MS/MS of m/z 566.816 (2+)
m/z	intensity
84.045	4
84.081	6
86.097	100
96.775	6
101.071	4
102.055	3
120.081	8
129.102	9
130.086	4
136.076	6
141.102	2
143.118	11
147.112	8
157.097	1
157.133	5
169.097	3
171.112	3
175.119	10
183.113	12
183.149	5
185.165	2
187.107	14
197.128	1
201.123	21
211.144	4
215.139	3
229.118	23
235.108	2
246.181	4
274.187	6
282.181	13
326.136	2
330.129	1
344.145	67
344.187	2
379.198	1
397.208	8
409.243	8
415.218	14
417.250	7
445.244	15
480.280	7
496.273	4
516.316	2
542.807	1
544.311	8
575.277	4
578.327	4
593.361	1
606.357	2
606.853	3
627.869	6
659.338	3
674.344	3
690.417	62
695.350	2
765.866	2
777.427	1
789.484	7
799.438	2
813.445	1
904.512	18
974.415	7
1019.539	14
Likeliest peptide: LDDVPLAYVK - near certain
Theoretical neutral mass: 1131.6176 Da; Intensity explained: 70%; Measured neutral mass: 1131.617 Da; Residues the ladder does not order: none
Identified fragments: 147.112 is y1 +K | 246.181 is y2 +V | 409.243 is y3 +Y | 480.280 is y4 +A | 593.361 is y5 +L | 690.417 is y6 +P | 789.484 is y7 +V | 904.512 is y8 +D | 1019.539 is y9 +D | 229.118 is b2 +LD | 344.145 is b3 +D | 129.102 is y1-H2O | 130.086 is y1-NH3 | 326.136 is b3-H2O | 201.123 is a2 | 183.149 is int(PL-CO) | 197.128 is int(VP) | 211.144 is int(PL) | 235.108 is int(AY) | 282.181 is int(PLA) | 330.129 is int(DDV) | 445.244 is int(PLAY) | 544.311 is int(PLAYV) | 84.081 is imm(K-NH3) | 86.097 is imm(L/I) | 136.076 is imm(Y)

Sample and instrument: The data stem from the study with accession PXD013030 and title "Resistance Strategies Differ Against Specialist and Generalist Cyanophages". Digestion was done with trypsin. Spectra were acquired by HCD fragmentation; the instrument was Q Exactive.